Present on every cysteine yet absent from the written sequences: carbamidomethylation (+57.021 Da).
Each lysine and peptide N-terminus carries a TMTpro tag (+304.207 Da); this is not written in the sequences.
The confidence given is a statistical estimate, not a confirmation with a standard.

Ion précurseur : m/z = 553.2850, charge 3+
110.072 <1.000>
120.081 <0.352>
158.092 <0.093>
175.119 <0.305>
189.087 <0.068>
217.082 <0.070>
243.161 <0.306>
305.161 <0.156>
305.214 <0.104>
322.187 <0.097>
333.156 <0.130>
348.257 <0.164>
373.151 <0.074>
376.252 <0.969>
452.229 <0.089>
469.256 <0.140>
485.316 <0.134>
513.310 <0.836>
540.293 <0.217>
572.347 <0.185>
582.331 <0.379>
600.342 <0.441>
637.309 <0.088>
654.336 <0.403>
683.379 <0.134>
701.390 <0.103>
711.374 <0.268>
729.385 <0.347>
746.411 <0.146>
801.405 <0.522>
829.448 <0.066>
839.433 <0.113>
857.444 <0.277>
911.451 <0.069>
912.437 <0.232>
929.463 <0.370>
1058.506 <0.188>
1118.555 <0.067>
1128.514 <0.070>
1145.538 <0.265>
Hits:
- AHSEQFNAFFR - 0.99
PTMs: only the fixed ones
Formula: C70[13C]7H109N19[15N]2O20
Calculated mass: 1656.8333 Da
Error: -0.1 ppm
Share of listed intensity explained: 93%
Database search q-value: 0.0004
Assigned peaks: 175.119 y1+, 322.187 y2+, 469.256 y3+, 540.293 y4+, 654.336 y5+, 801.405 y6+, 929.463 y7+, 1058.506 y8+, 1145.538 y9+, 376.252 b1+, 513.310 b2+, 600.342 b3+, 729.385 b4+, 857.444 b5+, 1118.555 b7+, 158.092 y1-NH3+, 305.161 y2-NH3+, 452.229 y3-NH3+, 637.309 y5-NH3+, 912.437 y7-NH3+, 1128.514 y9-NH3+, 582.331 b3-H2O+, 711.374 b4-H2O+, 839.433 b5-H2O+, 348.257 a1+, 485.316 a2+, 572.347 a3+, 701.390 a4+, 829.448 a5+, 189.087 internal SE-CO, 217.082 internal SE, 333.156 internal FNA, 110.072 H immonium, 120.081 F immonium, 305.214 whole tag

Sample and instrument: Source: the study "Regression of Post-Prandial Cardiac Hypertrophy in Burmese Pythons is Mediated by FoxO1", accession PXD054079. The specimen is from Python bivittatus. Sample details: material: heart ventricle tissue; mixed: pooled feeding timepoints (TMT multiplex). Proteolytic enzyme: trypsin. What were the spectra measured on? Q Exactive HF-X. The peak lists were processed by MaxQuant, which moves fragments of known charge to their 1+ m/z.